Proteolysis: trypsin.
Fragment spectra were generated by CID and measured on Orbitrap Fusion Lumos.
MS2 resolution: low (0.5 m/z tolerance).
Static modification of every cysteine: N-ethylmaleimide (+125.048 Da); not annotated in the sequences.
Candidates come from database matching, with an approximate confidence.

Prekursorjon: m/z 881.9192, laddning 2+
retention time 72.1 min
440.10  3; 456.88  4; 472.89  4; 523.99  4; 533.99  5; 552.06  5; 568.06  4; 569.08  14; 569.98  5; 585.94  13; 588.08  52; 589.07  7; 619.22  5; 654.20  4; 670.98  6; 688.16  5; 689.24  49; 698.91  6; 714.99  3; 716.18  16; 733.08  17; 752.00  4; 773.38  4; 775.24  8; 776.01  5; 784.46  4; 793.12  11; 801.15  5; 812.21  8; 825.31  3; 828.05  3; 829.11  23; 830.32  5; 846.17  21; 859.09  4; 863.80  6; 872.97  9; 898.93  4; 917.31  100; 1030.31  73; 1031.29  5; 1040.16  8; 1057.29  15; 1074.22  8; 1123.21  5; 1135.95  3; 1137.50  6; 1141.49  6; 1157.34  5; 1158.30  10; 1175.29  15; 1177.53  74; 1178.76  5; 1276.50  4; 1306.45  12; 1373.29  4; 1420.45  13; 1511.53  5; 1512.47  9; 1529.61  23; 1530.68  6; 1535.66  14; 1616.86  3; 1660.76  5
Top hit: LNDNEFLCTPTGVSK (prob. 0.99)
PTMs: only the fixed ones; Mass error: -0.3 ppm; Matched intensity: 79%; Cleavages seen: 11 of 14; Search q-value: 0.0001
Peak identities:
440.10  3 b4-17; 456.88  4 b4; 472.89  4 unknown; 523.99  4 unknown; 533.99  5 unknown; 552.06  5 unknown; 568.06  4 b5-18; 569.08  14 b5-17; 569.98  5 b5-17 isotope; 585.94  13 b5; 588.08  52 y6; 589.07  7 unknown; 619.22  5 unknown; 654.20  4 unknown; 670.98  6 unknown; 688.16  5 unknown; 689.24  49 y7; 698.91  6 unknown; 714.99  3 b6-18; 716.18  16 b6-17; 733.08  17 b6; 752.00  4 unknown; 773.38  4 unknown; 775.24  8 unknown; 776.01  5 unknown; 784.46  4 unknown; 793.12  11 unknown; 801.15  5 unknown; 812.21  8 unknown; 825.31  3 y14^2; 828.05  3 unknown; 829.11  23 b7-17; 830.32  5 unknown; 846.17  21 b7; 859.09  4 unknown; 863.80  6 unknown; 872.97  9 precursor-18^2; 898.93  4 unknown; 917.31  100 y8; 1030.31  73 y9; 1031.29  5 y9 isotope; 1040.16  8 unknown; 1057.29  15 b8-17; 1074.22  8 b8; 1123.21  5 unknown; 1135.95  3 unknown; 1137.50  6 unknown; 1141.49  6 unknown; 1157.34  5 b9-18; 1158.30  10 b9-17; 1175.29  15 b9; 1177.53  74 y10; 1178.76  5 unknown; 1276.50  4 unknown; 1306.45  12 y11; 1373.29  4 b11; 1420.45  13 y12; 1511.53  5 b13-18; 1512.47  9 b13-17; 1529.61  23 b13; 1530.68  6 b13 isotope; 1535.66  14 y13; 1616.86  3 unknown; 1660.76  5 unknown